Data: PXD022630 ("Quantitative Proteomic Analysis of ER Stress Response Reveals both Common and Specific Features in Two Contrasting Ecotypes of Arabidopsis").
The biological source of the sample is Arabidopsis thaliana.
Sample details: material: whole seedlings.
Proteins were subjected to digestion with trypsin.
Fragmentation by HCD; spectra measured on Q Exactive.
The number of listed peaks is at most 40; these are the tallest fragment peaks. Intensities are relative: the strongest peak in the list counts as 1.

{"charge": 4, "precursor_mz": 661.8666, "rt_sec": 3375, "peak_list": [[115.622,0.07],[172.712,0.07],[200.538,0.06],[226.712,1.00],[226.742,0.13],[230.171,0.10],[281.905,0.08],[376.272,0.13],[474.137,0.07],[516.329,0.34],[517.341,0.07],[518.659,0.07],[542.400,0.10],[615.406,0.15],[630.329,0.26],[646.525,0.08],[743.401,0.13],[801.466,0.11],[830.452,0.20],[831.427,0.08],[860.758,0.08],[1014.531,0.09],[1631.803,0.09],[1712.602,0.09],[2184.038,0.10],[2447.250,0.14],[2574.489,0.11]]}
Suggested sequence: (tmt)-VADDLSPSIVFIDEIDAVGT(-h2o)K(tmt), 40%
Precursor neutral mass: 2643.437 Da
Assigned peaks: y3 = 516.329; b4 = 630.329; b6 = 830.452; y4 = 615.406; y1 = 376.272; b5 = 743.401; y6 = 801.466; intact tag = 230.171; b8 = 1014.531; y3 iso1 = 517.341